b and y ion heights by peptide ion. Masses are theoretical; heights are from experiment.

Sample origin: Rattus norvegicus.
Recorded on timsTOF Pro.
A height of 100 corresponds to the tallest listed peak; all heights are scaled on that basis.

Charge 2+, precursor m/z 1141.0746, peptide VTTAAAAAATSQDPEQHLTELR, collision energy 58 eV
288.203	84	y2+
302.171	93	b3+
444.245	47	b5+
515.282	62	b6+
518.293	46	y4+
586.320	73	b7+
657.357	100	b8+
728.394	54	b9+
829.441	73	b10+
896.495	43	y7+
1122.590	54	y9+
1159.559	63	b13+
1237.617	61	y10+
1365.676	28	y11+
1553.755	22	y13+
1695.830	22	y15+

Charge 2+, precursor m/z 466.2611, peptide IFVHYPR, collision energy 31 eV
261.160	44	b2+
272.172	24	y2+
435.235	79	y3+
572.294	100	y4+
660.350	47	b5+
671.362	64	y5+
818.431	53	y6+

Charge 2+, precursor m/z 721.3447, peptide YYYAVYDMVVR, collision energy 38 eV
274.187	45	y2+
327.134	67	b2+
373.256	28	y3+
490.197	70	b3+
504.296	12	y4+
561.234	26	b4+
619.323	23	y5+
660.303	12	b5+
782.387	91	y6+
823.366	12	b6+
881.455	44	y7+
938.393	4	b7+
952.492	100	y8+
1115.555	41	y9+
1278.619	18	y10+

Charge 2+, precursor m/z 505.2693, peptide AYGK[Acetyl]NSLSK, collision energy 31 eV
234.145	4	y2+
235.108	8	b2+
292.129	5	b3+
347.229	7	y3+
434.261	10	y4+
462.235	2	b4+
548.304	22	y5+
576.278	2	b5+
663.310	9	b6+
718.409	14	y6+
775.431	100	y7+
776.394	3	b7+
938.494	6	y8+

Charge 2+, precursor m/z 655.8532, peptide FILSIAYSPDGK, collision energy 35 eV
261.160	81	b2+
319.161	72	y3+
374.244	34	b3+
416.214	49	y4+
461.276	49	b4+
503.246	65	y5+
574.360	31	b5+
645.397	76	b6+
666.309	100	y6+
737.346	35	y7+
850.430	76	y8+
937.463	11	y9+
1050.547	47	y10+

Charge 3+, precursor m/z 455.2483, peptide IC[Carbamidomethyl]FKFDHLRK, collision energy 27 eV
408.230	85	y6++
416.298	50	y3+
472.277	100	y7++
553.357	62	y4+
609.316	58	b9++
625.827	81	y9++
668.384	60	y5+
815.452	67	y6+
943.547	30	y7+

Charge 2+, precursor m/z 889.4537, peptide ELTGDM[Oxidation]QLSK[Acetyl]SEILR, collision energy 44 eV
288.203	100	y2+
344.182	56	b3+
401.287	46	y3+
516.230	64	b5+
530.330	34	y4+
617.362	33	y5+
663.265	32	b6+
787.467	38	y6+
791.324	65	b7+
874.499	54	y7+
904.408	23	b8+
987.583	56	y8+
991.440	25	b9+
1115.642	33	y9+
1262.677	37	y10+

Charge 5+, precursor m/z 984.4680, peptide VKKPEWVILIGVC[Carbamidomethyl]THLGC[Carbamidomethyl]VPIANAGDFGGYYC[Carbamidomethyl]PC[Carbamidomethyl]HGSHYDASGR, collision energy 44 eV
490.800	91	b8++
505.237	81	y5+
543.739	80	y10++
547.342	75	b9++
603.884	60	b10++
632.395	55	b11++
668.300	44	y6+
672.281	71	y12++
681.929	61	b12++
752.296	67	y13++
761.944	62	b13++
768.440	63	b6+
833.828	93	y14++
867.509	50	b7+
915.360	71	y15++
943.870	39	y16++
949.412	24	y9+
972.381	100	y17++
980.593	23	b8+
1045.915	53	y18++
1046.066	70	b18++
1093.677	9	b9+
1095.600	58	b19++
1103.429	64	y19++
1131.939	64	y20++
1167.458	53	y21++
1200.668	36	b21++
1206.761	40	b10+
1224.479	43	y22++
1236.187	79	b22++
1259.998	71	y23++
1263.782	7	b11+
1293.208	36	b23++
1343.555	38	y12+
1357.238	39	b25++
1365.066	27	y25++
1414.751	47	b26++

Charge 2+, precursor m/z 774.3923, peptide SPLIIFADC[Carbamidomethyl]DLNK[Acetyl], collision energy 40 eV
298.176	41	b3+
303.166	46	y2+
411.260	95	b4+
416.250	12	y3+
524.344	100	b5+
531.277	31	y4+
671.413	43	b6+
691.308	31	y5+
742.450	24	b7+
806.335	25	y6+
857.477	10	b8+
877.372	16	y7+
1017.507	17	b9+
1024.440	29	y8+
1132.534	30	b10+
1137.525	29	y9+
1245.618	13	b11+
1359.661	16	b12+
1363.693	8	y11+